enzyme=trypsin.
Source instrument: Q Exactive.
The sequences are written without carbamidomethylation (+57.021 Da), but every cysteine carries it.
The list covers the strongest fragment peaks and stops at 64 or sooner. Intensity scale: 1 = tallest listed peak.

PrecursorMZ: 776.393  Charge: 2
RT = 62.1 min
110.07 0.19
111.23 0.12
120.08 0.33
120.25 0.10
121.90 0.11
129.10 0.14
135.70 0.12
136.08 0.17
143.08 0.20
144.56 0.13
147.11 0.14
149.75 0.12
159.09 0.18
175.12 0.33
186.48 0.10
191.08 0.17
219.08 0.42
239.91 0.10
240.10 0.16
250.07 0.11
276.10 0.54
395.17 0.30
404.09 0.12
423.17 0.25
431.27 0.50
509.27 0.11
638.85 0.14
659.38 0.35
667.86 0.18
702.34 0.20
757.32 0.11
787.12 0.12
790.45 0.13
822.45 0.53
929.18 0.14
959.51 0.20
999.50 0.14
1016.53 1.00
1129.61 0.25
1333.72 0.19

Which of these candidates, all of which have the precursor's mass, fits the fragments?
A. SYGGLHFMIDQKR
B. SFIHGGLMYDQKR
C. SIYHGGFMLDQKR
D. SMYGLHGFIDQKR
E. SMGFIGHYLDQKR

Choose E, SMGFIGHYLDQKR. Series b and y, matched ions: 3 for A, 2 for B, 3 for C, 5 for D and 11 for E.

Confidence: 0.99
Labelled peaks: Imm-H at 110.07, Imm-F at 120.08, Imm-Y at 136.08, y1 at 175.12, a2 at 191.08, b2 at 219.08, b3 at 276.10, a4 at 395.17, b4 at 423.17, y3 at 431.27, y10 2+ at 638.85, y5 at 659.38, y6 at 822.45, y7 at 959.51, y8-NH3 at 999.50, y8 at 1016.53, y9 at 1129.61